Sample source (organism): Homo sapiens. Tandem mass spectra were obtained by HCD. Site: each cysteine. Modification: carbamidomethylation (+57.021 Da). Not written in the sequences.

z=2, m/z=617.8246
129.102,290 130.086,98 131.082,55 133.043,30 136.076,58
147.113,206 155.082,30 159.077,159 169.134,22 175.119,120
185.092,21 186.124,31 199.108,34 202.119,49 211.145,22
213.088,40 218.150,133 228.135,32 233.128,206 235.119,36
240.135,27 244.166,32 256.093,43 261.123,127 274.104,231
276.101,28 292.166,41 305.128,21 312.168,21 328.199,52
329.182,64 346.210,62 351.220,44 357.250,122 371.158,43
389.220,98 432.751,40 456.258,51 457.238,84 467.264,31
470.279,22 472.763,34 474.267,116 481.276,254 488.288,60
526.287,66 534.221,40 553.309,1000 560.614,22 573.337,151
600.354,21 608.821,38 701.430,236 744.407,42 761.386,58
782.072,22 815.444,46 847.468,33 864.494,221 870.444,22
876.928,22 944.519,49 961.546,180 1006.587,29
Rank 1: TGDPYKVQQAK [near certain, 99%]
Molecular formula: C54H87N15O18 | Theoretical neutral mass: 1233.6354 Da | Mass error: -0.6 ppm | Share of listed intensity explained: 66% | Taxon: Homo sapiens | Neutral mass: 1233.635 Da | Order not fixed by the main ion series: T1-G2
Fragment ions: 147.113 y1 +K; 218.150 y2 +A; 346.210 y3 +Q; 474.267 y4 +Q; 573.337 y5 +V; 701.430 y6 +K; 351.220 y6(2+); 864.494 y7 +Y; 432.751 y7(2+); 961.546 y8 +P; 481.276 y8(2+); 159.077 b2 +TG; 274.104 b3 +D; 371.158 b4 +P; 534.221 b5 +Y; 761.386 b7 +KV; 129.102 y1-H2O; 130.086 y1-NH3; 328.199 y3-H2O; 329.182 y3-NH3; 456.258 y4-H2O; 457.238 y4-NH3; 847.468 y7-NH3; 944.519 y8-NH3; 472.763 y8-NH3(2+); 256.093 b3-H2O; 131.082 a2; 608.821 prec-H2O(2+); 185.092 internal DP-CO; 213.088 internal DP; 228.135 internal VQ; 233.128 internal PY-CO; 261.123 internal PY; 292.166 internal YK; 389.220 internal PYK; 488.288 internal PYKV; 744.407 internal PYKVQQ; 136.076 Imm-Y